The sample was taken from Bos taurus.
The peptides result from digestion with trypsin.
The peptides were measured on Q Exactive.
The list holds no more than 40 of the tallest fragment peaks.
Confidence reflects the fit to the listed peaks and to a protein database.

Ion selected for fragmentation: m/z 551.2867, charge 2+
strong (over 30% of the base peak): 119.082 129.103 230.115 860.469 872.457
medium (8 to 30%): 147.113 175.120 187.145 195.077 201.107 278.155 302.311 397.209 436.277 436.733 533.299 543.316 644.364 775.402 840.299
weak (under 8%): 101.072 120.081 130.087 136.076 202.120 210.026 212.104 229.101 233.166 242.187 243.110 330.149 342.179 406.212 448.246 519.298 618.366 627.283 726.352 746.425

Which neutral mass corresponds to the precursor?
The calculation (m/z − 1.00728) × 2 returns 1100.559 Da.

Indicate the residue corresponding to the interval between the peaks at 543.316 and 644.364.
The spacing of 101.048 matches threonine (T), whose residue mass is 101.048.

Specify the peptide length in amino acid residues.
Its length is 10 residues.

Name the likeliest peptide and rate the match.
1) TQPMTPEAVK, 99%

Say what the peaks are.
{"147.11": "y1", "543.32": "y5", "644.36": "y6", "775.40": "y7", "872.46": "y8", "436.73": "y8(2+)", "230.12": "b2", "129.10": "y1-H2O", "130.09": "y1-NH3", "212.10": "b2-H2O", "202.12": "a2", "330.15": "int(PMT)", "397.21": "int(PEAV)", "627.28": "int(PMTPEA)", "101.07": "imm(Q)"}

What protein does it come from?
Peroxisomal multifunctional enzyme type 2 (HSD17B4, A0AAA9TEQ9), residues 261 to 270; the same sequence is also encoded elsewhere (other genes: 1).